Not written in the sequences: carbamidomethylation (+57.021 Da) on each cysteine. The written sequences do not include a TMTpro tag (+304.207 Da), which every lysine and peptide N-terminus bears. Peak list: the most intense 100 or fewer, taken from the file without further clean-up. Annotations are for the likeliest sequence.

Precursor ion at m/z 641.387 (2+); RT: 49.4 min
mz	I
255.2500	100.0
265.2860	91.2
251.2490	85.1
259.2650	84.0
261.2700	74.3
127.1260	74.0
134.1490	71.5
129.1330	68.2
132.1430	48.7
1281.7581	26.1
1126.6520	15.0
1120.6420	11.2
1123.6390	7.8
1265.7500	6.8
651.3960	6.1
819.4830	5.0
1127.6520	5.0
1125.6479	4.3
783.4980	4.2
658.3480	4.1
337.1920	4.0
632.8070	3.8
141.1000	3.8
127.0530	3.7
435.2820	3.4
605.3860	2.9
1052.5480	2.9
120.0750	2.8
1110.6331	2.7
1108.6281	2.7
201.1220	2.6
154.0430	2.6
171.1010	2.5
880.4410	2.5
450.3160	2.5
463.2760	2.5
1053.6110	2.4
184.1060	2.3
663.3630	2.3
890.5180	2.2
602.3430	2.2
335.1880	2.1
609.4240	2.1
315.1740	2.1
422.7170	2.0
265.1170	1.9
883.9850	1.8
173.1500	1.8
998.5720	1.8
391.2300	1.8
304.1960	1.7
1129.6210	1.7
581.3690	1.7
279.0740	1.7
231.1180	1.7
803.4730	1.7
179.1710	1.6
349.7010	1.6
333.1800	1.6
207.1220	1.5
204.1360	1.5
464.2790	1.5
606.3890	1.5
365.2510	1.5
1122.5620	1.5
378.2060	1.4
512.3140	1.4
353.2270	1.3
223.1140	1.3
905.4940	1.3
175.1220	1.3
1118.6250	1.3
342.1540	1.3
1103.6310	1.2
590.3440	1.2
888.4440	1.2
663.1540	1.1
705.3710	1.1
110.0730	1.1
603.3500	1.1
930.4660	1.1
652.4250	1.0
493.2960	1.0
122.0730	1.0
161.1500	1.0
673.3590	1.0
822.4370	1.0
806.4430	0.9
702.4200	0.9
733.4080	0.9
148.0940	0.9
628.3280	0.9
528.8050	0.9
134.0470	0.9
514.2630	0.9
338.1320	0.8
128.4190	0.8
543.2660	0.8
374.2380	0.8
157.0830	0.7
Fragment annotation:
mz,ion
651.40,y3 +AEK
819.48,y5 +PA
890.52,y6 +A
463.28,b2 +SA
702.42,b5 +PAA
435.28,a2
1281.76,p
127.13,reporter ion
129.13,reporter ion
132.14,reporter ion
134.15,reporter ion
464.28,b2 13C
First choice: SAPAAEK, probability 0.85
Modifications: only the fixed ones; Chemical formula: C44[13C]14H98N10[15N]4O17; Monoisotopic mass: 1280.7585 Da; Matched intensity: 33%; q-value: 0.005; Precursor neutral mass: 1280.759 Da

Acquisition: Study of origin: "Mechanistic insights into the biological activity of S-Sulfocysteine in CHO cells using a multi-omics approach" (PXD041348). The analysed material came from Cricetulus griseus. Proteolytic enzyme: trypsin. The instrument used was timsTOF Pro.